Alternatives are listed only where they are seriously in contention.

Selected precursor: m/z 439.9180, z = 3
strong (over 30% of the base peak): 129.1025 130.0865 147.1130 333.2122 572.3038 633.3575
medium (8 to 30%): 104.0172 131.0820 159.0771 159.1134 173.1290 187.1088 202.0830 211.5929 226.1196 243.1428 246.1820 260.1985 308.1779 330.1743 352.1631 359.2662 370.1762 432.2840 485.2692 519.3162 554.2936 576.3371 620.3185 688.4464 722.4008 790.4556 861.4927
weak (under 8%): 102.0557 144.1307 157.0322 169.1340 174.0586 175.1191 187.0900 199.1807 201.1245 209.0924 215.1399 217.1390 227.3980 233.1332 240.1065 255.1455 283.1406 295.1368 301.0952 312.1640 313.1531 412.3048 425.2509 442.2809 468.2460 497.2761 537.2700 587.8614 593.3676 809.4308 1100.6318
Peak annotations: y7 at 633.3575; y1 at 147.1130; y1-H2O at 129.1025; b5 at 572.3038; y3 at 333.2122; y1-NH3 at 130.0865; y6 at 576.3371; b5-H2O at 554.2936; b2-NH3 at 226.1196; internal-SV at 187.1088; internal-SL-CO at 173.1290; y4 at 432.2840; y2 at 246.1820; y5 at 519.3162; internal-SV-CO at 159.1134; b2 at 243.1428; b4 at 485.2692; y7-H2O^2 at 308.1779; internal-GGS at 202.0830; immonium E at 102.0557; b4-NH3 at 468.2460; internal-SL at 201.1245
Peptide matches:
- NKLESLGGSVSVK, high
Molecular formula: C56H100N16O20
Calculated monoisotopic mass: 1316.7300 Da
Share of listed intensity explained: 61%
Backbone bonds with an ion: 10 of 12
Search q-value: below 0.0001
Organism: Bacillus subtilis
Measured neutral mass: 1316.732 Da
Residues whose order the peaks leave open: N1-K2, L3-E4

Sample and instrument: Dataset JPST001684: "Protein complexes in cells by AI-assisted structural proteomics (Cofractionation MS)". Biological source: Bacillus subtilis subsp. subtilis str. 168. Protease used: trypsin. Spectra from Q Exactive.